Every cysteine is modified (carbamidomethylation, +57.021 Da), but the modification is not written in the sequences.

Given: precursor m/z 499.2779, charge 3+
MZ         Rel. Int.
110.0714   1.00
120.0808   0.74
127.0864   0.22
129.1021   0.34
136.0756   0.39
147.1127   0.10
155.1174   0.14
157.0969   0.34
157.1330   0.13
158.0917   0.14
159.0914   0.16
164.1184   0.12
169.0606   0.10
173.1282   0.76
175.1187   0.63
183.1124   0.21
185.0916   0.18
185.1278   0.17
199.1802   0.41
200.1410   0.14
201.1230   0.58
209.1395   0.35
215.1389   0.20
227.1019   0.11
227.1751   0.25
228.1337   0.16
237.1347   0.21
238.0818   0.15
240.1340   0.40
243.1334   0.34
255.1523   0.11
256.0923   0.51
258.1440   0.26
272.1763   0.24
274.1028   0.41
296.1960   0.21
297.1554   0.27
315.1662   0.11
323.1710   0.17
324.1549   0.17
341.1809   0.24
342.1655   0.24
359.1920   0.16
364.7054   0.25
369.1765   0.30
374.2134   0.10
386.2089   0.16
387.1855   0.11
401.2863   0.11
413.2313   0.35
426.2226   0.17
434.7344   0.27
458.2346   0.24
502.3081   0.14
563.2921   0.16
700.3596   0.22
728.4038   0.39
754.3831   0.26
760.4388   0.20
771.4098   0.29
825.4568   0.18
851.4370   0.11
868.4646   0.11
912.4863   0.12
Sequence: no peptide assigned
Measured neutral mass: 1494.812 Da

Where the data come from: The protease used was trypsin. Fragmentation technique: HCD.